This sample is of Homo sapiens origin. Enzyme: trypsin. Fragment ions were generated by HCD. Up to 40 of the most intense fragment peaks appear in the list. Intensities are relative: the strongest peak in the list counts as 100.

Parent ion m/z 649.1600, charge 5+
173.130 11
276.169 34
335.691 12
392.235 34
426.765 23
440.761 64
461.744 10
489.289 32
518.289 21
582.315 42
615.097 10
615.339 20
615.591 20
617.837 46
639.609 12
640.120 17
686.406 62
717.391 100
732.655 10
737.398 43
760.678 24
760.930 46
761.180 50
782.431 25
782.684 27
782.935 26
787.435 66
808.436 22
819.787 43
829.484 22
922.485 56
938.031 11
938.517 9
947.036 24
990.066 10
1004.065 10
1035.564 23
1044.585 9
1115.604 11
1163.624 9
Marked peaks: a2 (173.130) | y2 (276.169) | b6-18^2 (335.691) | y8^2 (461.744) | y9^2 (518.289) | y11^2 (582.315) | y12^2 (617.837) | y20^3 (717.391) | y6 (737.398) | y15-18^2 (782.431) | y15-18^2 13C (782.935) | y22^3 (787.435) | y7 (808.436) | y23^3 (819.787) | y8 (922.485) | y9 (1035.564) | y11 (1163.624)
Matches: {"LSLARM[+15.9949]PPPLPTRVDFSLAGALNAGFKETR": "fairly high"}
Chemical formula: C145H237N41O41S | Calculated monoisotopic mass: 3240.7441 Da | Species: Homo sapiens | Measured neutral mass: 3240.764 Da | Residues whose order the peaks leave open: L1-P7, P9-L10, P11-L18, G20-A21, G25-E28, T29-R30